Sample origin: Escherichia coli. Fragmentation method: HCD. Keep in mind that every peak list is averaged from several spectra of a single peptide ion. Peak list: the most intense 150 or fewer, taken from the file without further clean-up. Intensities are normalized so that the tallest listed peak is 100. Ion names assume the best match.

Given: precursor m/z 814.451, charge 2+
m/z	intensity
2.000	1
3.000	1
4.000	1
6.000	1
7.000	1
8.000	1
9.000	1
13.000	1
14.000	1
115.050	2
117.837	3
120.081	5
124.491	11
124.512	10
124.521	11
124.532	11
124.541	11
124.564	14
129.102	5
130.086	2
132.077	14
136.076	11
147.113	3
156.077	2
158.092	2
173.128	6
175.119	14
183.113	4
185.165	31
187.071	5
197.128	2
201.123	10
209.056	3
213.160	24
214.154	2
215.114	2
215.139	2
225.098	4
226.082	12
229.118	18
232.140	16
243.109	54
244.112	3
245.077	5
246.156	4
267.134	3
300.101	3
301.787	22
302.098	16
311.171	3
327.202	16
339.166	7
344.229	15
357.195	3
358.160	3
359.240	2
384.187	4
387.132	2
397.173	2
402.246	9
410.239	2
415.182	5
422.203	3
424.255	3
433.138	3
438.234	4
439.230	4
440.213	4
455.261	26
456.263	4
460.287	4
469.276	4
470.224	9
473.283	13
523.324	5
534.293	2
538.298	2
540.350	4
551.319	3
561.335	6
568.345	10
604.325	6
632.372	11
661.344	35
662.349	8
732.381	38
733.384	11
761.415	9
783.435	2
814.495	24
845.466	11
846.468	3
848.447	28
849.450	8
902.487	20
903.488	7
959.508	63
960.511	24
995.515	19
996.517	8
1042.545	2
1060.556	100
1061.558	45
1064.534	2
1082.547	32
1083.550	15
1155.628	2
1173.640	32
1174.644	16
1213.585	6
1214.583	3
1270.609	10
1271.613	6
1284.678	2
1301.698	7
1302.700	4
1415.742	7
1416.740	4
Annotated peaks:
* 1060.556 = y11
* 959.508 = y10
* 243.109 = int. NQ
* 1061.558 = y11 isotope
* 732.381 = y7
* 661.344 = y6
* 1173.640 = y12
* 185.165 = a2
* 455.261 = b4
* 960.511 = y10 isotope
* 213.160 = b2
* 902.487 = y9
* 1174.644 = y12 isotope
* 232.140 = y2
* 327.202 = b3
* 175.119 = y1
* 473.283 = y4
* 845.466 = y8
* 733.384 = y7 isotope
* 568.345 = b5
* 402.246 = y3
* 662.349 = y6 isotope
* 1415.742 = y14
* 1301.698 = y13
* 903.488 = y9 isotope
* 604.325 = y5
* 438.234 = b4-NH3
* 1416.740 = y14 isotope
* 1302.700 = y13 isotope
* 456.263 = b4 isotope
* 469.276 = int. INQL
* 540.350 = a5
* 244.112 = int. NQ isotope
* 846.468 = y8 isotope
* 551.319 = b5-NH3
* 1155.628 = b12
* 215.114 = y2-NH3
* 197.128 = int. LT-H2O
* 783.435 = b8
* 1042.545 = y11-H2O
* 1284.678 = y13-NH3
* 115.050 = int. GG
* 215.139 = int. LT
* 158.092 = y1-NH3
Candidate: VINQLTGGLAGMAK[Acetyl]GR
Reliability: 0.99
Next best: none found
PTMs: acetylation on K14
Theoretical neutral mass: 1626.8876 Da
Backbone bonds with an ion: 14 of 15
Protein match: Dihydrolipoyl dehydrogenase (lpdA, P0A9P0)